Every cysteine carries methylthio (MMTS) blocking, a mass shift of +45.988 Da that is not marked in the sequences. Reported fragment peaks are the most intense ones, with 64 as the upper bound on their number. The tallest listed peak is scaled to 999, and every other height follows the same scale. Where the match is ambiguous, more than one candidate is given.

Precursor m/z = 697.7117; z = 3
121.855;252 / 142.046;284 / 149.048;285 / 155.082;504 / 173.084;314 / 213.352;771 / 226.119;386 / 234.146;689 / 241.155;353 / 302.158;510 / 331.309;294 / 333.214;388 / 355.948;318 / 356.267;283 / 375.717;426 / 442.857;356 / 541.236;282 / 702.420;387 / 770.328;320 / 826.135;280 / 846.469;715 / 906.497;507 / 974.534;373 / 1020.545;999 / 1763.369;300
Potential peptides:
1. [+27.9949]-VLLGAHSLSNPGAGSAAVQVSK (0.35)
Neutral mass: 2090.113 Da
Peaks accounted for:
- int. PG, 155.082
- int. PGA, 226.119
- y2+, 234.146
- b2+, 241.155
- y3+, 333.214
- y7+, 702.420
- y9+, 846.469
- b9+, 906.497
- y11+, 974.534
- b10+, 1020.545

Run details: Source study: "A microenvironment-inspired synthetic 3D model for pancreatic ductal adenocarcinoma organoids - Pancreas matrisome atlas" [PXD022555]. Sampled organism(s): Mus musculus. Atlas of the normal mouse pancreas matrisome, built to inform a synthetic 3D matrix for pancreatic ductal adenocarcinoma organoids. Extracellular matrix proteins from normal pancreata of 10 C57BL/6 mice were profiled by label-free LC-MS/MS. The sample: strain: C57BL/6; material: pancreas; health: normal; extract: extracellular matrix proteins. Protein cleavage by trypsin. The instrument used was Q Exactive HF-X.